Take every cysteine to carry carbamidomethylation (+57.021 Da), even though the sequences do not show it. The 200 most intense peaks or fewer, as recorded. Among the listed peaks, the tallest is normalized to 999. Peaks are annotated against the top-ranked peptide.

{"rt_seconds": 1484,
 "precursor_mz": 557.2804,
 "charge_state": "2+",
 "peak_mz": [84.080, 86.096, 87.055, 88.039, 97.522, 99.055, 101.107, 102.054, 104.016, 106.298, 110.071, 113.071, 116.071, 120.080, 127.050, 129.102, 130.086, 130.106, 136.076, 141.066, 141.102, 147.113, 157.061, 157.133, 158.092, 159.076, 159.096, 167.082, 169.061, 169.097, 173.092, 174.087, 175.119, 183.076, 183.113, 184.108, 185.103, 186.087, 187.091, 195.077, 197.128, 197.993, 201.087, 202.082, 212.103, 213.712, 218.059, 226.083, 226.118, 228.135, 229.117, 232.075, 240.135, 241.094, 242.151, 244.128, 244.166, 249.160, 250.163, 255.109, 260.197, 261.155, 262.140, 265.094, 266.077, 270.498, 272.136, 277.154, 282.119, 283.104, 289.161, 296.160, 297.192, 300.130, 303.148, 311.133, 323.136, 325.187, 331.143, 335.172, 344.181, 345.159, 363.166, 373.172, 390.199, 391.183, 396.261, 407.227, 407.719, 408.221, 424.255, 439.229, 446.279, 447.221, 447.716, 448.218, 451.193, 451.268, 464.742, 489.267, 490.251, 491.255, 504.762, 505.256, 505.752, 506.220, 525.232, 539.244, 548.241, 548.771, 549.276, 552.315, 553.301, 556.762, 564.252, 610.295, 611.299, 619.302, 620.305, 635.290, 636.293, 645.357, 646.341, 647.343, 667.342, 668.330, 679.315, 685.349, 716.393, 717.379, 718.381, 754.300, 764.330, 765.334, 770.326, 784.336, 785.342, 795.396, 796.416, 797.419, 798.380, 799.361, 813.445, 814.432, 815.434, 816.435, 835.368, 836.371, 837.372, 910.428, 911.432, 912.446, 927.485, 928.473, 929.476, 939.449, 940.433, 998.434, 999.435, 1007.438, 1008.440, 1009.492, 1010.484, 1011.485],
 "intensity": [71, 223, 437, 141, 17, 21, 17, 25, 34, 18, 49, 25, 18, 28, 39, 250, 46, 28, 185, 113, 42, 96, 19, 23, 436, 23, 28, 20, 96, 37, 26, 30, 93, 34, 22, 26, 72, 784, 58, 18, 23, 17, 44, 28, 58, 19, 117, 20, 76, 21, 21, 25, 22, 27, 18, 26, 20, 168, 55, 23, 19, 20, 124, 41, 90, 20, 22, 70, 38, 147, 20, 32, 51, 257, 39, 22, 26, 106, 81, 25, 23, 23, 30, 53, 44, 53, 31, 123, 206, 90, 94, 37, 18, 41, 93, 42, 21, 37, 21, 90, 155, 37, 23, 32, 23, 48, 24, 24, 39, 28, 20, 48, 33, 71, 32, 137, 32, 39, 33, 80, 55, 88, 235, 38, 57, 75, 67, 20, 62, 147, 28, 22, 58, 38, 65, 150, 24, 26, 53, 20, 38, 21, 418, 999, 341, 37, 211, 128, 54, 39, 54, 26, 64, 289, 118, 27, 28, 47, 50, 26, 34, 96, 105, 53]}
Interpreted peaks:
84.080 K-NH3 immonium
87.055 a1
88.039 D immonium
101.107 K immonium
129.102 y1-H2O
130.086 y1-NH3
130.106 y1-H2O isotope
141.102 internal PA-CO
147.113 y1
158.092 a2
159.096 a2 isotope
169.061 b2-NH3
169.097 internal PA
184.108 internal NP-CO
186.087 b2
187.091 b2 isotope
212.103 internal NP
226.118 internal PAG
228.135 internal AGV
229.117 internal VQ[Deamidated]
244.128 y2-H2O
262.140 y2
272.136 a3
282.119 b3-H2O
283.104 b3-NH3
300.130 b3
325.187 internal PAGV
373.172 y3-H2O
391.183 y3
407.719 y8++
408.221 y8++ isotope
424.255 internal PAGVV
451.193 b5-NH3
464.742 y9++
490.251 y4
491.255 y4 isotope
548.771 parent-NH3++
549.276 parent-NH3++ isotope
553.301 internal PAGVVQ[Deamidated]
646.341 y6
647.343 y6 isotope
717.379 y7
718.381 y7 isotope
796.416 y8-H2O
797.419 y8-H2O isotope
814.432 y8
815.434 y8 isotope
816.435 y8 2nd isotope
928.473 y9
929.476 y9 isotope
Call: NANPAGVVQ[Deamidated]DK - good
Molecular formula: C46H76N14O18
Calculated mass: 1112.5462 Da
Precursor mass error: +0.0 ppm
Matched intensity: 52%
Cleavages seen: 8 of 10
Precursor neutral mass: 1112.546 Da
Order taken from the database: N1-A2, G6-V7

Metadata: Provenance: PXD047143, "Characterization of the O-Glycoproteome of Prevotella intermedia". Taxonomy: Prevotella intermedia ATCC 25611 = DSM 20706. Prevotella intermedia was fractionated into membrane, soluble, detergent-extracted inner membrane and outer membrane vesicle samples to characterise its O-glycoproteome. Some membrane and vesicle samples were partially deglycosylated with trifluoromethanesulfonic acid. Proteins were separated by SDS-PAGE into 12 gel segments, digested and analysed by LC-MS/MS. Recorded for this sample: strain: ATCC 25611. The digesting enzyme was trypsin. Mass spectrometer: Orbitrap Fusion Lumos.